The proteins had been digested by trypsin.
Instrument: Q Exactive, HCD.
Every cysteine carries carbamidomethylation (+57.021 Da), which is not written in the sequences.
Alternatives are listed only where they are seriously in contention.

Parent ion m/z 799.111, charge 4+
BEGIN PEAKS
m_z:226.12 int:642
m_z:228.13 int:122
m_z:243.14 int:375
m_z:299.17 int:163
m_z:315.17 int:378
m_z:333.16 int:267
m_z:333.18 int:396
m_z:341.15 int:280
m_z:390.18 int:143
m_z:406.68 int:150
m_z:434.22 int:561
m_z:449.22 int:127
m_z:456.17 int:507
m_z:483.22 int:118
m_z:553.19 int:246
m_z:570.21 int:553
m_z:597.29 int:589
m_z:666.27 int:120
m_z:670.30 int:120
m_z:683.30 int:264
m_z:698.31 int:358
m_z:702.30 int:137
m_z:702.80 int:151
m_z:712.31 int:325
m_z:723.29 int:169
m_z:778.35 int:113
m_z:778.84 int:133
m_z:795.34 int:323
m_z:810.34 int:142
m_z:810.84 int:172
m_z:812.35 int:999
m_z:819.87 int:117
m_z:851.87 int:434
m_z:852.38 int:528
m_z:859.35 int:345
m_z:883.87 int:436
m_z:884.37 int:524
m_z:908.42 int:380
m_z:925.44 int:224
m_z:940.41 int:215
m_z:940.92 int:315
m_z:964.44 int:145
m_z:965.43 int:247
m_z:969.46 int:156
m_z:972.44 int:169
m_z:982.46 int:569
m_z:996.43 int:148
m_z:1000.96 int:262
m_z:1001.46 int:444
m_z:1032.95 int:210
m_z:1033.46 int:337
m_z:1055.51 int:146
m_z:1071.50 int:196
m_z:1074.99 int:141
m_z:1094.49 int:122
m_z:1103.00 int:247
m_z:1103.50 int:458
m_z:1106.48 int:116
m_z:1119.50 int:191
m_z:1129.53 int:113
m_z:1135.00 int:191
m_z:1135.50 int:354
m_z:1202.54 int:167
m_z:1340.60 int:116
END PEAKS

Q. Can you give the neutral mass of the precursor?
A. 3192.415 Da, where the mass equals 4 times (m/z − 1.00728).

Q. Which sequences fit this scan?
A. NKPDQDNLGFGQIFTDHM(+15.99)FIM(+15.99)DYTEGK (confidence 99%)

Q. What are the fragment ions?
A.
812.35  b7
226.12  b2-NH3
597.29  y5
982.46  b9
434.22  y4
570.21  internal-PDQDN
852.38  y14-CH4SO²⁺ isotope
884.37  y14²⁺ isotope
456.17  internal-PDQD
1103.50  y19-CH4SO²⁺ isotope
1001.46  y17-CH4SO²⁺ isotope
883.87  y14²⁺
851.87  y14-CH4SO²⁺
333.18  y3
908.42  b8-NH3
315.17  y3-H2O
243.14  b2
698.31  b6
1135.50  y19²⁺ isotope
859.35  y7
1033.46  y17²⁺ isotope
712.31  y6
940.92  y15²⁺ isotope
341.15  b6-NH3²⁺
333.16  internal-FGQ
683.30  internal-PDQDNL
1000.96  y17-CH4SO²⁺
965.43  b9-NH3
1103.00  y19-CH4SO²⁺
925.44  b8
940.41  y15²⁺
1032.95  y17²⁺
1119.50  y9
1135.00  y19²⁺
810.84  y13²⁺ isotope
972.44  y8
1202.54  y10-CH4SO
299.17  internal-GQI
702.80  y11²⁺ isotope
406.68  b7²⁺
390.18  internal-GFGQ
810.34  y13²⁺
702.30  y11²⁺
228.13  internal-NL
670.30  y11-CH4SO²⁺
483.22  b9-NH3²⁺
1106.48  y18²⁺
1129.53  b10